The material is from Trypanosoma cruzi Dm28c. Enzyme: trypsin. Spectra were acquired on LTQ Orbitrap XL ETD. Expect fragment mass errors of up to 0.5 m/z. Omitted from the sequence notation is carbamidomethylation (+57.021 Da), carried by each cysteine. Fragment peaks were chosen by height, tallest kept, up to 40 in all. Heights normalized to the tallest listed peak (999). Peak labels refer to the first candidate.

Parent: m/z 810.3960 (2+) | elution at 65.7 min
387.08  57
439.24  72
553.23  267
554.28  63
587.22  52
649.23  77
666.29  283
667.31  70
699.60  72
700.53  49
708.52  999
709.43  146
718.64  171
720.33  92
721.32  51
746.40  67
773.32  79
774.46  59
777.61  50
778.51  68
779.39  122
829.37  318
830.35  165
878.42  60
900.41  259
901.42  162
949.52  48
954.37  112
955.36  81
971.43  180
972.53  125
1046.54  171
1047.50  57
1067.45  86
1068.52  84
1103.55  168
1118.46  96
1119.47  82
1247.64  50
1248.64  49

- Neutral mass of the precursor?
  Result 1618.777 Da; calc: (m/z − 1.00728) × 2.

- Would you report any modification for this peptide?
  Negative.

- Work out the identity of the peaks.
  {"439.24": "y3", "553.23": "y4", "666.29": "y5", "829.37": "y6", "900.41": "y7", "971.43": "y8", "1118.46": "y9", "1247.64": "y10", "708.52": "y12²⁺", "720.33": "b7", "954.37": "b9", "1067.45": "b10", "773.32": "b8-H2O", "554.28": "y4+i", "667.31": "y5+i", "721.32": "b7+i", "830.35": "y6+i", "901.42": "y7+i", "955.36": "b9+i", "972.53": "y8+i", "1119.47": "y9+i", "1248.64": "y10+i"}

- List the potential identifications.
  GFPAEFAAYLNYTR
Estimated probability: 0.99
Runners-up: none in contention